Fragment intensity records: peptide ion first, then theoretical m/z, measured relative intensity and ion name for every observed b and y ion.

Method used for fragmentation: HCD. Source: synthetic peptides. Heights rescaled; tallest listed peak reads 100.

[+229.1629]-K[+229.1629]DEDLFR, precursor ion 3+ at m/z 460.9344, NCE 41
mass=175.119;height=71 y1|mass=294.218;height=2 b1++|mass=322.187;height=7 y2|mass=351.731;height=24 b2++|mass=416.252;height=13 b3++|mass=435.271;height=40 y3
mass=473.766;height=100 b4++|mass=530.308;height=7 b5++|mass=550.298;height=9 y4|mass=679.341;height=15 y5|mass=794.368;height=7 y6|mass=946.525;height=2 b4

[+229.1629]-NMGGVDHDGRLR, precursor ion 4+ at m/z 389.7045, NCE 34
mass=175.119;height=18 y1|mass=251.166;height=36 y4++|mass=251.809;height=5 y6+++|mass=288.203;height=5 y2|mass=290.151;height=2 y7+++|mass=308.680;height=9 y5++
mass=323.174;height=2 y8+++|mass=344.213;height=100 b1|mass=361.188;height=1 y10+++|mass=377.209;height=73 y6++|mass=434.723;height=38 y7++|mass=470.729;height=1 b7++
mass=475.254;height=14 b2|mass=484.257;height=4 y8++|mass=501.326;height=9 y4|mass=512.768;height=17 y9++|mass=532.275;height=18 b3|mass=541.279;height=19 y10++
mass=589.297;height=33 b4|mass=616.353;height=3 y5|mass=688.365;height=1 b5|mass=803.392;height=2 b6

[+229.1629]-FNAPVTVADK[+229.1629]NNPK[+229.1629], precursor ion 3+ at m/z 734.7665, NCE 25
mass=377.239;height=10 b1|mass=473.328;height=30 y2|mass=529.840;height=100 y5++|mass=562.319;height=20 b3|mass=587.353;height=20 y6++|mass=820.990;height=40 y11++
mass=856.509;height=10 y12++|mass=865.486;height=40 b12++|mass=913.530;height=30 y13++|mass=1144.620;height=40 b9

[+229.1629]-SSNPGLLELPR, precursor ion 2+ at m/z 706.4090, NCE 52
mass=175.119;height=56 y1|mass=272.172;height=38 y2|mass=317.202;height=39 b1|mass=385.256;height=23 y3|mass=404.234;height=27 b2|mass=514.298;height=4 y4
mass=518.277;height=100 b3|mass=615.330;height=8 b4|mass=627.382;height=3 y5|mass=672.351;height=69 b5|mass=785.435;height=21 b6|mass=797.488;height=3 y7
mass=894.541;height=6 y8|mass=898.520;height=4 b7

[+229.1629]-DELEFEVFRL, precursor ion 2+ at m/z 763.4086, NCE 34
mass=288.203;height=8 y2|mass=345.197;height=55 b1|mass=435.271;height=9 y3|mass=474.240;height=46 b2|mass=534.340;height=41 y4|mass=587.324;height=31 b3
mass=663.382;height=5 y5|mass=697.861;height=52 b9++|mass=716.366;height=90 b4|mass=810.451;height=33 y6|mass=863.435;height=41 b5|mass=939.493;height=21 y7
mass=992.477;height=100 b6|mass=1052.578;height=23 y8|mass=1091.546;height=43 b7|mass=1181.620;height=32 y9|mass=1238.614;height=8 b8

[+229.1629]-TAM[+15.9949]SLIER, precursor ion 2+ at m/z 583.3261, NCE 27
mass=175.119;height=100 y1|mass=304.162;height=4 y2|mass=331.218;height=18 b1|mass=402.255;height=4 b2|mass=417.246;height=1 y3|mass=530.330;height=6 y4
mass=549.290;height=3 b3|mass=636.322;height=5 b4|mass=749.406;height=10 b5|mass=764.397;height=1 y6|mass=835.434;height=5 y7|mass=862.491;height=10 b6
mass=991.533;height=18 b7

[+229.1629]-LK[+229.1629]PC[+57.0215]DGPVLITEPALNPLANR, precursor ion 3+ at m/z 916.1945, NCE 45
mass=175.119;height=22 y1|mass=289.162;height=4 y2|mass=343.254;height=35 b1|mass=350.760;height=20 b2++|mass=360.199;height=7 y3|mass=479.301;height=5 b4++
mass=536.815;height=100 b5++|mass=565.326;height=67 b6++|mass=570.336;height=24 y5|mass=613.852;height=37 b7++|mass=663.386;height=23 b8++|mass=684.379;height=8 y6
mass=700.512;height=22 b2|mass=719.928;height=8 b9++|mass=776.470;height=1 b10++|mass=797.463;height=5 y7|mass=868.500;height=4 y8|mass=965.553;height=30 y9
mass=975.509;height=1 y18++|mass=1072.623;height=9 b5|mass=1094.595;height=4 y10|mass=1129.644;height=7 b6|mass=1195.643;height=7 y11|mass=1308.727;height=3 y12
mass=1325.765;height=1 b8|mass=1421.811;height=2 y13